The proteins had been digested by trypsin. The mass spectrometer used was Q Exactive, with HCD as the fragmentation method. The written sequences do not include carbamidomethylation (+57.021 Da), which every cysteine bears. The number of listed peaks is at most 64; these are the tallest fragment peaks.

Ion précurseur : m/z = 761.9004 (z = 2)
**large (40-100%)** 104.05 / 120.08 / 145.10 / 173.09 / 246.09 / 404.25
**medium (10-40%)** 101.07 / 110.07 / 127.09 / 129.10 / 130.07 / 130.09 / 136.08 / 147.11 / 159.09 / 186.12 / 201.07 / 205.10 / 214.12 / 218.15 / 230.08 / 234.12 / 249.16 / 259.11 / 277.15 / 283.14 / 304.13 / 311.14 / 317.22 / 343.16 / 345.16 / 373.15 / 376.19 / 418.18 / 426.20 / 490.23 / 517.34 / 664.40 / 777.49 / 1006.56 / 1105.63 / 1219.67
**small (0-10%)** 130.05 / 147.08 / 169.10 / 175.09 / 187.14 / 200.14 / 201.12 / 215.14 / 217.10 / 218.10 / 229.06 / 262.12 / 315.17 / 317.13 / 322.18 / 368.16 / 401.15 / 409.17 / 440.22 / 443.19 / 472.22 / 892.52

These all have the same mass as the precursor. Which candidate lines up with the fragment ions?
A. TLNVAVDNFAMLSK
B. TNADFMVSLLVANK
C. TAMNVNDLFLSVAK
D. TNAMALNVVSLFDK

Answer: C
Matches among the b and y ions: 2 for A, 1 for B, 14 for C and 3 for D.

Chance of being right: 99%
Ion assignments:
m/z 104.05: immonium M
m/z 120.08: immonium F
m/z 129.10: y1-H2O
m/z 130.09: y1-NH3
m/z 145.10: a2
m/z 147.11: y1
m/z 173.09: b2
m/z 186.12: int(NV-CO)
m/z 200.14: y2-H2O
m/z 201.12: y2-NH3
m/z 214.12: int(NV)
m/z 218.10: int(MN-CO)
m/z 218.15: y2
m/z 230.08: int(ND)
m/z 246.09: int(MN)
m/z 304.13: b3
m/z 317.13: int(AMN)
m/z 317.22: y3
m/z 343.16: int(NDL)
m/z 345.16: int(MNV)
m/z 376.19: int(DLF)
m/z 401.15: b4-NH3
m/z 404.25: y4
m/z 418.18: b4
m/z 443.19: int(NVND)
m/z 490.23: int(NDLF)
m/z 517.34: y5
m/z 664.40: y6
m/z 777.49: y7
m/z 892.52: y8
m/z 1006.56: y9
m/z 1105.63: y10
m/z 1219.67: y11